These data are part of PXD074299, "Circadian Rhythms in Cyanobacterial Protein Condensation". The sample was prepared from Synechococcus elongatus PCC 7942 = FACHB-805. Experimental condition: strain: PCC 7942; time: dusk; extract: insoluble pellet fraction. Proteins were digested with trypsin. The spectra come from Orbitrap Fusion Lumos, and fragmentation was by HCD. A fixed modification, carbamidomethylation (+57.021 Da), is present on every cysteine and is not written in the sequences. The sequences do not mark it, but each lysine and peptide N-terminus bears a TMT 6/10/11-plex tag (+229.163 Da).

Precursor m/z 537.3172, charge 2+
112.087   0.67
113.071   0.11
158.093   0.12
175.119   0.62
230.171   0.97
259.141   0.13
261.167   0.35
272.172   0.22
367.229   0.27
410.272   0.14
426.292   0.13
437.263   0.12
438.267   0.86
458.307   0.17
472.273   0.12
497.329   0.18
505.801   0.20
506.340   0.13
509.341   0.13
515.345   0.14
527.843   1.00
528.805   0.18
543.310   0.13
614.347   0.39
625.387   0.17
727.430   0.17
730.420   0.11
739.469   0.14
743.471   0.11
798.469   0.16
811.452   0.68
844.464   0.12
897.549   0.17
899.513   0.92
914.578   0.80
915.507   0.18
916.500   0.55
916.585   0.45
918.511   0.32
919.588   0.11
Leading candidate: NQAAIATR [very strong]
Modifications: only the fixed ones
Calculated mass: 1072.6192 Da
Precursor mass error: +0.6 ppm
Observed mass: 1072.620 Da
Order taken from the database: none
Identified fragments: 112.087 -> Imm-R-NH3 | 158.093 -> y1-NH3 | 175.119 -> y1 | 230.171 -> tag ion | 259.141 -> y2-NH3 | 472.273 -> b2 | 528.805 -> p-NH3++ | 543.310 -> b3 | 614.347 -> b4 | 727.430 -> b5 | 730.420 -> y7 | 798.469 -> b6 | 899.513 -> b7